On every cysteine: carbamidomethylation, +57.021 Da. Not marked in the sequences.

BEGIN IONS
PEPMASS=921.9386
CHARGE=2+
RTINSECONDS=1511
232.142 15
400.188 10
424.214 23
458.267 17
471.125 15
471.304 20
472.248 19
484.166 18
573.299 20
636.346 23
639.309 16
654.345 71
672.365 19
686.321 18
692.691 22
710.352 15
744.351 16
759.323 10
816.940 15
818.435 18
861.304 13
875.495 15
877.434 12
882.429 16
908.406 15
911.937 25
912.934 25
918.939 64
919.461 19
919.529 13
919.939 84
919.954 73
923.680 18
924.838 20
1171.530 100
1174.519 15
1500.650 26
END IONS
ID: AATVETVPDDEEDARPK
Probability: 0.90
Next best: none in contention
Molecular formula: C76H123N21O32; Monoisotopic mass: 1841.8643 Da; Precursor error: -0.9 ppm; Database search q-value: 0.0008; Order not fixed by the main ion series: A1-E5, P8-D13, A14-K17
Annotated peaks: 471.304: y4, 472.248: b5, 573.299: b6, 654.345: b7-H2O, 672.365: b7, 686.321: y12++, 877.434: y16-H2O++, 912.934: precursor-H2O++, 1171.530: y10

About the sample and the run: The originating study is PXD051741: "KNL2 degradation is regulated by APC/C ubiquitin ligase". Organism(s): Arabidopsis thaliana. Sample details: extract: IgG bead affinity purification, in-gel tryptic digest. Digestion: trypsin. Data acquired on maXis.